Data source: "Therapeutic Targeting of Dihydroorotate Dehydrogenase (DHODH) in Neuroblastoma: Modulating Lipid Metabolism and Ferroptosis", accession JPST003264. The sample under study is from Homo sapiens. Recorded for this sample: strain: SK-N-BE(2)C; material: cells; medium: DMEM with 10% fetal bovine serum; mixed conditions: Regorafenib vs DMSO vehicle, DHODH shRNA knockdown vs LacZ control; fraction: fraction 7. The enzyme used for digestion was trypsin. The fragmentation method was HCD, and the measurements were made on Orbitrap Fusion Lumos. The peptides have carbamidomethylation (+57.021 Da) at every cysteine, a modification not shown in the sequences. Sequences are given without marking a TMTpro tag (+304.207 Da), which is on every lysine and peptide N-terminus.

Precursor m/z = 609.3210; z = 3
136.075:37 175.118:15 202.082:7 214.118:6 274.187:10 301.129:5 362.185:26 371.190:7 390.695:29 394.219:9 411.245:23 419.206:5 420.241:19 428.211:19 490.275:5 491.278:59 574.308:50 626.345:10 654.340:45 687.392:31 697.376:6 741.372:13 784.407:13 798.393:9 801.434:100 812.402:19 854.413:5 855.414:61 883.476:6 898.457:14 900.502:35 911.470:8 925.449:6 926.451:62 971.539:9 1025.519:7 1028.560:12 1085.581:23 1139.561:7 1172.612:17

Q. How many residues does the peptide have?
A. Residues: 14.

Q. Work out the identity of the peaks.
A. 175.118 (y1 +R) | 274.187 (y2 +V) | 411.245 (y3 +H) | 574.308 (y4 +Y) | 687.392 (y5 +L) | 801.434 (y6 +N) | 900.502 (y7 +V) | 971.539 (y8 +A) | 1028.560 (y9 +G) | 1085.581 (y10 +G) | 1172.612 (y11 +S) | 420.241 (b1 +D) | 491.278 (b2 +A) | 654.340 (b3 +Y) | 741.372 (b4 +S) | 798.393 (b5 +G) | 855.414 (b6 +G) | 926.451 (b7 +A) | 1025.519 (b8 +V) | 1139.561 (b9 +N) | 394.219 (y3-NH3) | 784.407 (y6-NH3) | 883.476 (y7-NH3) | 626.345 (a3) | 898.457 (a7) | 202.082 (internal-SGG) | 214.118 (internal-VN) | 301.129 (internal-YH) | 136.075 (immonium Y)

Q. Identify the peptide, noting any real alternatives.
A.
  DAYSGGAVNLYHVR [99%]